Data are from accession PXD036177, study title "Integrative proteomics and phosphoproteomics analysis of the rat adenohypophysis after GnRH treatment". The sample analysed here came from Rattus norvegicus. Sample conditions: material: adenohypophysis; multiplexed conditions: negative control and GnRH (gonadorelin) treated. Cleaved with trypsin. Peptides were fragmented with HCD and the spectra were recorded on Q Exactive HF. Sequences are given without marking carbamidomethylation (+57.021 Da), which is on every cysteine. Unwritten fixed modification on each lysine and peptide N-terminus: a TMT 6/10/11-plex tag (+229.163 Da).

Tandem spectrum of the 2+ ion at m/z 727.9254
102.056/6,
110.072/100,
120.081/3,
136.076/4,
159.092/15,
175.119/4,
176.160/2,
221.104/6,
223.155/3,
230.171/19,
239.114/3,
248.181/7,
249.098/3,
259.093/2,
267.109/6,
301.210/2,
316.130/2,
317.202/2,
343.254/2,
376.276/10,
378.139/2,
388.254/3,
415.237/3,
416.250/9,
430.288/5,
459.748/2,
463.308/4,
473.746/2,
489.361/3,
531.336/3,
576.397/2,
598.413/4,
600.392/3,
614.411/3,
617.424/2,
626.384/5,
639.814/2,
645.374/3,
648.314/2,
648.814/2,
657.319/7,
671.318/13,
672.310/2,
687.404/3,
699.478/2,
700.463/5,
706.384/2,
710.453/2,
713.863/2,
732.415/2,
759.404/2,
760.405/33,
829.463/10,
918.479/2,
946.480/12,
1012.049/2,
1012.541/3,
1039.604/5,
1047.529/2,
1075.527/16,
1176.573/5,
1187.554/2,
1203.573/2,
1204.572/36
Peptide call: WPLPPGDSK (95%)
Elemental formula: C63[13C]8H109N13[15N]2O17
Calculated monoisotopic mass: 1453.8335 Da
Error: +1.9 ppm
Share of listed intensity explained: 20%
Backbone bonds with an ion: 5 of 8
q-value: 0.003
Protein: Receptor-type tyrosine-protein phosphatase N2 (Ptprn2, Q63475)
Taxon: Rattus norvegicus
Observed mass: 1453.836 Da
Peak labels: 159.092 = imm(W); 230.171 = tag ion; 376.276 = y1; 388.254 = a1; 415.237 = y6^2; 416.250 = b1; 463.308 = y2; 626.384 = b3; 732.415 = y5; 829.463 = y6; 1039.604 = y8